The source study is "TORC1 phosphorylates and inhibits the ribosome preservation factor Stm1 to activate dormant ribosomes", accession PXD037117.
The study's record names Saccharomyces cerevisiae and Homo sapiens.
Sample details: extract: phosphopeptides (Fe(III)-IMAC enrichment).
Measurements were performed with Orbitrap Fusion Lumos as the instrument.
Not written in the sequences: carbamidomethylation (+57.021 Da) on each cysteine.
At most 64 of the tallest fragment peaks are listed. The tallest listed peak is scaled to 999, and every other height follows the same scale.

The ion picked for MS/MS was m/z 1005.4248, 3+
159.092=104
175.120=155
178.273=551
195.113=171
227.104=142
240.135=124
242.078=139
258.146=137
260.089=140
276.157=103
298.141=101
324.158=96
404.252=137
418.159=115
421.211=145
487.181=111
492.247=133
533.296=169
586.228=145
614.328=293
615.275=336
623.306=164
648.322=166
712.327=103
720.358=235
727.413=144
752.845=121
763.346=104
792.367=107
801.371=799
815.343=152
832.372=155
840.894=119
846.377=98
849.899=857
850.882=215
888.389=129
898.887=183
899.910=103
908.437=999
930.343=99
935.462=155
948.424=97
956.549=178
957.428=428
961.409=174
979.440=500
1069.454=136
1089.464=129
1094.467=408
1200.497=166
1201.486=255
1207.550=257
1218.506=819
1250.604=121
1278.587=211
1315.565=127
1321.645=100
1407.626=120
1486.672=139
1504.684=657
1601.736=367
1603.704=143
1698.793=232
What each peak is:
849.899: y15-98^2
1218.506: b11
801.371: y14-98^2
1504.684: y13-98
979.440: y8-98
1094.467: y9-98
1601.736: y14-98
1207.550: y10-98
1201.486: b11-17
1698.793: y15-98
1278.587: y11-98
898.887: y15^2
961.409: b9
195.113: int PP
533.296: y4
648.322: y5
1200.497: b11-18
623.306: int PPEALD
832.372: y7-98
421.211: int EPPP
586.228: b6-18
227.104: int EP
260.089: b3
242.078: b3-18
258.146: y2-18
404.252: y3
492.247: int PPPEA
1089.464: b10
1315.565: b12
752.845: y13-98^2
1407.626: y12-98
418.159: b5
487.181: int NDQE
763.346: y6
159.092: W immonium
276.157: y2
298.141: int PEA
930.343: y7
846.377: b8
324.158: int EPP
Call: GSDASWKNDQEPPPEALDFS(+79.97)DDEKEK
Certainty: very strong, 99%
Modifications: phosphorylation on S20
Formula: C125H185N32O53P
Monoisotopic mass: 3013.2502 Da
Share of listed intensity explained: 64%
Bonds covered: 13 of 25
Residues the ladder does not order: G1-D3, A4-S5, W6-N8, P13-F19, E25-K26